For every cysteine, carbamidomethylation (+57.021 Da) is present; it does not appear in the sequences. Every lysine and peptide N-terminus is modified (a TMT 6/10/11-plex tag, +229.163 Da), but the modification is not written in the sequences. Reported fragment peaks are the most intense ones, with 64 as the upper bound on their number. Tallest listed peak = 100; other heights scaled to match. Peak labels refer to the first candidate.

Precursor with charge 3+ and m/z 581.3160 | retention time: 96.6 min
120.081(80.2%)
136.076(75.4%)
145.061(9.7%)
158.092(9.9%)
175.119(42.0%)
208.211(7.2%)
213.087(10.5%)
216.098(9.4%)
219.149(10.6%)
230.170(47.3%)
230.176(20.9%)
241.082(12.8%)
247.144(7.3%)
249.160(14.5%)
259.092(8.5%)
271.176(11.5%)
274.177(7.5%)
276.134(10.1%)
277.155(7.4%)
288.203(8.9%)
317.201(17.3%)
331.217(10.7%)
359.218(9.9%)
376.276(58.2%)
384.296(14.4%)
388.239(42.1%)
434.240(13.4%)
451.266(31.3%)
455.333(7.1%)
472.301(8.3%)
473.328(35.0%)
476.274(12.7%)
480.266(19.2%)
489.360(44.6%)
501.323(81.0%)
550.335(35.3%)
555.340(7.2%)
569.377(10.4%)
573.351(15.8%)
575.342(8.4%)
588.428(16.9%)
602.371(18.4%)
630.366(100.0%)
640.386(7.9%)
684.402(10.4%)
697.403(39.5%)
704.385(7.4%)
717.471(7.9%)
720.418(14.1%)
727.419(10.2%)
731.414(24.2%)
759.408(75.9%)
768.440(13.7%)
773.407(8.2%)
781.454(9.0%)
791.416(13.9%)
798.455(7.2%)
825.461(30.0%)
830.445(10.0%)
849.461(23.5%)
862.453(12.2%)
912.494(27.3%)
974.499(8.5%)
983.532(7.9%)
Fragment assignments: 120.081 imm. F | 136.076 imm. Y | 145.061 int. SG | 158.092 y1-NH3 | 175.119 y1 | 216.098 int. ASG | 219.149 int. FV-CO | 230.170 whole tag | 241.082 int. EE-H2O | 247.144 int. FV | 249.160 int. YL-CO | 259.092 int. EE | 271.176 y2-NH3 | 276.134 int. GAF | 277.155 int. YL | 288.203 y2 | 331.217 b1 | 388.239 b2 | 434.240 y3-NH3 | 451.266 y3 | 473.328 a3 | 501.323 b3 | 550.335 y4 | 602.371 a4 | 630.366 b4 | 697.403 y5 | 731.414 a5 | 759.408 b5 | 768.440 y6 | 825.461 y7 | 830.445 b6 | 912.494 y8 | 974.499 b8 | 983.532 y9
Ranked matches:
1. TGIEEASGAFVYLR	99%
Chemical formula: C76[13C]4H125N18[15N]O24
Cleavages seen: 13 of 13
Taxon: Homo sapiens
Residues whose order the peaks leave open: none

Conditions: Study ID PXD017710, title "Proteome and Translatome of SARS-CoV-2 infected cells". The sample was taken from Homo sapiens. Sample details: run type: fraction series; material: cells; fraction: 4. Proteins were digested with trypsin. Fragment spectra were generated by HCD and measured on Q Exactive HF.